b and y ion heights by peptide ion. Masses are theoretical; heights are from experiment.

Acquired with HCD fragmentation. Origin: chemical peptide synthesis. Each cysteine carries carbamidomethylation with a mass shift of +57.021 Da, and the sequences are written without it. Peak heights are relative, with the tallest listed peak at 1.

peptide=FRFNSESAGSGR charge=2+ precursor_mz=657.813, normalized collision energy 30
175.119;0.387 [y1]
304.177;0.253 [b2]
534.263;0.559 [y6]
565.288;0.105 [b4]
584.279;0.096 [y11²⁺]
750.338;0.147 [y8]
781.363;0.336 [b6]
864.381;0.300 [y9]
868.395;0.084 [b7]
939.432;0.130 [b8]
996.453;0.259 [b9]
1011.449;1.000 [y10]
1140.507;0.279 [b11]

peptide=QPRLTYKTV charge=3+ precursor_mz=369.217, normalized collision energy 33
118.086;1.000 [y1]
219.134;0.827 [y2]
347.229;0.408 [y3]
382.220;0.139 [b3]
444.259;0.385 [b7²⁺]
494.782;0.405 [b8²⁺]
510.292;0.153 [y4]
759.415;1.000 [b6]

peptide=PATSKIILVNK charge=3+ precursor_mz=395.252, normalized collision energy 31
147.113;0.247 [y1]
169.097;0.376 [b2]
243.140;0.133 [b5²⁺]
261.156;1.000 [y2]
270.145;0.289 [b3]
293.700;0.013 [y5²⁺]
299.682;0.128 [b6²⁺]
356.224;0.057 [b7²⁺]
357.177;0.161 [b4]
360.224;0.572 [y3]
414.289;0.019 [y7²⁺]
457.805;0.044 [y8²⁺]
473.308;0.759 [y4]
485.272;0.352 [b5]
508.329;0.078 [y9²⁺]
543.848;0.098 [y10²⁺]
586.392;0.636 [y5]
598.356;0.191 [b6]
699.476;0.216 [y6]
711.440;0.073 [b7]
824.524;0.022 [b8]
827.571;0.060 [y7]
914.603;0.044 [y8]

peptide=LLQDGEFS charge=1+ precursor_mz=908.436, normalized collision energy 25
106.050;0.010 [y1]
227.175;0.232 [b2]
253.118;0.265 [y2]
355.234;0.453 [b3]
382.161;0.015 [y3]
439.182;0.021 [y4]
470.261;0.452 [b4]
527.282;0.177 [b5]
554.209;0.179 [y5]
656.325;1.000 [b6]
682.268;0.705 [y6]
795.352;0.100 [y7]
803.393;0.545 [b7]

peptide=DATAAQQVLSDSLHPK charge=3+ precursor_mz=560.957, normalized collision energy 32
147.113;0.137 [y1]
187.071;0.426 [b2]
244.166;0.430 [y2]
288.119;0.145 [b3]
291.174;0.033 [y5²⁺]
381.224;0.133 [y3]
392.203;0.053 [y7²⁺]
430.193;0.063 [b5]
448.745;0.054 [y8²⁺]
494.309;0.040 [y4]
558.252;0.062 [b6]
562.309;0.043 [y10²⁺]
581.341;0.197 [y5]
626.338;0.306 [y11²⁺]
661.857;0.182 [y12²⁺]
686.310;0.082 [b7]
696.367;0.221 [y6]
697.375;0.153 [y13²⁺]
747.899;0.109 [y14²⁺]
783.400;1.000 [y7]
785.379;0.061 [b8]
896.484;0.831 [y8]
995.552;0.319 [y9]
1123.611;0.163 [y10]
1251.669;0.057 [y11]

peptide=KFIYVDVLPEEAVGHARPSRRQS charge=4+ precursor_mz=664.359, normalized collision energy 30
106.050;0.194 [y1]
276.171;0.077 [b2]
319.849;0.052 [y8³⁺]
389.255;0.071 [b3]
433.245;0.045 [b7²⁺]
489.787;0.107 [b8²⁺]
559.624;0.979 [y15³⁺]
576.311;0.143 [y10²⁺]
597.319;0.129 [y16³⁺]
625.845;0.066 [y11²⁺]
630.342;0.065 [y17³⁺]
642.348;0.069 [b17³⁺]
661.363;0.143 [y12²⁺]
701.707;0.090 [y19³⁺]
725.885;0.154 [y13²⁺]
756.061;0.139 [y20³⁺]
766.413;0.240 [b6]
790.406;0.183 [y14²⁺]
793.756;0.156 [y21³⁺]
838.932;1.000 [y15²⁺]
865.482;0.312 [b7]
978.566;0.166 [b8]
1002.522;0.126 [y18²⁺]

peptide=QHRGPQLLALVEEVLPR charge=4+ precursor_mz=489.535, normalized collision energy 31
175.119;0.071 [y1]
193.132;0.006 [y3²⁺]
242.666;0.007 [y4²⁺]
272.172;0.342 [y2]
352.683;0.023 [b6²⁺]
385.256;0.305 [y3]
409.225;0.135 [b7²⁺]
422.226;0.012 [b3]
465.767;0.284 [b8²⁺]
484.324;0.360 [y4]
501.286;1.000 [b9²⁺]
557.828;0.493 [b10²⁺]
607.362;0.112 [b11²⁺]
613.367;0.369 [y5]
671.883;0.059 [b12²⁺]
704.359;0.008 [b6]
736.404;0.041 [b13²⁺]
742.409;0.309 [y6]
817.443;0.015 [b7]
841.478;0.021 [y7]
842.481;0.005 [b15²⁺]
930.527;0.017 [b8]
1001.564;0.088 [b9]
1114.648;0.038 [b10]

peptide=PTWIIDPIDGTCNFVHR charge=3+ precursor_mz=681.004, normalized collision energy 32
175.119;0.323 [y1]
199.108;0.410 [b2]
312.178;0.308 [y2]
385.187;0.406 [b3]
411.246;0.179 [y3]
416.698;0.063 [y6²⁺]
467.222;0.028 [y7²⁺]
495.732;0.107 [y8²⁺]
498.271;0.331 [b4]
553.246;0.149 [y9²⁺]
558.315;0.131 [y4]
609.788;0.041 [y10²⁺]
611.355;0.146 [b5]
658.314;1.000 [y11²⁺]
672.358;0.237 [y5]
715.828;0.222 [y12²⁺]
726.382;0.502 [b6]
772.370;0.152 [y13²⁺]
823.435;0.066 [b7]
828.912;0.108 [y14²⁺]
832.388;0.235 [y6]
921.951;0.073 [y15²⁺]
933.436;0.105 [y7]
936.519;0.081 [b8]
972.475;0.061 [y16²⁺]
990.457;0.432 [y8]
1105.484;0.637 [y9]
1218.568;0.082 [y10]
1315.621;0.276 [y11]
1430.648;0.117 [y12]
1543.732;0.051 [y13]

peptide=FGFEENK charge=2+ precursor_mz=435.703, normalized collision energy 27
147.113;0.038 [y1]
205.097;0.340 [b2]
261.156;0.193 [y2]
333.658;0.098 [y5²⁺]
352.166;0.034 [b3]
362.169;0.004 [y6²⁺]
390.198;0.115 [y3]
481.208;0.017 [b4]
519.241;0.237 [y4]
610.251;0.008 [b5]
666.309;0.482 [y5]
723.331;1.000 [y6]

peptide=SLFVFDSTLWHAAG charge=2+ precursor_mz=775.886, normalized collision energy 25
147.076;0.014 [y2]
201.123;0.376 [b2]
218.114;0.029 [y3]
348.192;1.000 [b3]
355.172;0.221 [y4]
447.260;0.386 [b4]
541.252;0.212 [y5]
552.759;0.035 [y10²⁺]
594.329;0.073 [b5]
602.293;0.022 [y11²⁺]
654.336;0.107 [y6]
667.332;0.040 [b11²⁺]
675.828;0.153 [y12²⁺]
702.851;0.055 [b12²⁺]
709.356;0.040 [b6]
732.370;0.011 [y13²⁺]
738.370;0.055 [b13²⁺]
755.383;0.084 [y7]
796.388;0.019 [b7]
842.416;0.178 [y8]
897.435;0.018 [b8]
957.442;0.332 [y9]
1010.519;0.009 [b9]
1104.511;0.789 [y10]
1196.599;0.016 [b10]
1203.579;0.279 [y11]
1333.658;0.023 [b11]
1350.648;0.128 [y12]
1404.695;0.006 [b12]

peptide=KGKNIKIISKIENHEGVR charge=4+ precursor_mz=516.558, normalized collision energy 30
175.119;0.322 [y1]
186.124;0.067 [b2]
299.159;0.186 [y5²⁺]
314.219;0.029 [b3]
331.209;0.346 [y3]
335.224;0.352 [b6²⁺]
356.180;0.181 [y6²⁺]
390.207;0.038 [y10³⁺]
391.766;0.405 [b7²⁺]
420.702;0.049 [y7²⁺]
427.902;0.181 [y11³⁺]
448.308;0.167 [b8²⁺]
460.251;0.413 [y4]
465.597;0.118 [y12³⁺]
477.244;0.299 [y8²⁺]
491.824;0.049 [b9²⁺]
508.295;0.601 [y13³⁺]
535.326;0.107 [b14³⁺]
541.291;0.178 [y9²⁺]
541.346;0.183 [b5]
555.872;0.064 [b10²⁺]
584.004;0.122 [y15³⁺]
584.807;0.975 [y10²⁺]
597.310;0.195 [y5]
612.414;0.057 [b11²⁺]
626.702;0.121 [y16³⁺]
641.349;1.000 [y11²⁺]
645.709;0.983 [y17³⁺]
669.441;0.238 [b6]
676.935;0.054 [b12²⁺]
697.891;0.874 [y12²⁺]
711.353;0.411 [y6]
761.939;0.125 [y13²⁺]
782.525;0.104 [b7]
818.481;0.043 [y14²⁺]
840.396;0.284 [y7]
953.480;0.190 [y8]
1168.607;0.083 [y10]

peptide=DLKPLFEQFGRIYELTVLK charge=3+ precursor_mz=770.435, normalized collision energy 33
147.113;0.143 [y1]
229.118;0.028 [b2]
260.197;0.175 [y2]
357.213;0.017 [b3]
359.265;0.042 [y3]
460.313;0.039 [y4]
573.397;0.029 [y5]
669.893;0.015 [y11²⁺]
733.922;0.037 [y12²⁺]
798.443;0.073 [y13²⁺]
804.433;0.012 [b13²⁺]
865.503;0.031 [y7]
868.954;0.041 [b14²⁺]
871.977;0.094 [y14²⁺]
925.496;0.026 [b15²⁺]
928.519;0.079 [y15²⁺]
976.020;0.034 [b16²⁺]
977.046;1.000 [y16²⁺]
978.587;0.014 [y8]
1041.093;0.051 [y17²⁺]
1191.710;0.016 [y10]
1466.837;0.020 [y12]